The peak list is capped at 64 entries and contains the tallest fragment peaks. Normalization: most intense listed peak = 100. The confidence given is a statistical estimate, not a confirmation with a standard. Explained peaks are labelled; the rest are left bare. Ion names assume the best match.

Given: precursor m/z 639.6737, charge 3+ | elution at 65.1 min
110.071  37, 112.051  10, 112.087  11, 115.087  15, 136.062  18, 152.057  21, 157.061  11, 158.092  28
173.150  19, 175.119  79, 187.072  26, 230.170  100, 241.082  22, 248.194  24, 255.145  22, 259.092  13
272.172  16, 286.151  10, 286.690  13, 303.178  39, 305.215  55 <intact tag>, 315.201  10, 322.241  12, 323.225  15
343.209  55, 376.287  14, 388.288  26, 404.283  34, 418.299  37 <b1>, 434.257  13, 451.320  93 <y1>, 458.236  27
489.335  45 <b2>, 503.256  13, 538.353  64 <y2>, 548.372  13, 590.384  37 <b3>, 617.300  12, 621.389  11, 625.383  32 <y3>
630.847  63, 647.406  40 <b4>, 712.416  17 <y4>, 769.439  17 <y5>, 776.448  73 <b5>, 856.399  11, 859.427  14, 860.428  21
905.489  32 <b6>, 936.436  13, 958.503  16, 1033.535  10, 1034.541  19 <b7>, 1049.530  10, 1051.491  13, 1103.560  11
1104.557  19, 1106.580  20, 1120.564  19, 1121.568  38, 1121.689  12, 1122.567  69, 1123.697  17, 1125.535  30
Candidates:
1. [TMTpro]-LATGEEEGGGSSSK[TMTpro] | 0.99
Molecular formula: C67[13C]14H135N17[15N]4O31 | Theoretical neutral mass: 1915.9984 Da | Precursor error: +0.5 ppm | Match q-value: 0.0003 | Protein match: Tyrosine-protein kinase ABL1 (ABL1, P00519) | Position in protein: 698-711 | Organism: Homo sapiens

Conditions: Organism of origin: Homo sapiens. Enzyme: trypsin. Setup: Orbitrap Exploris 480, HCD.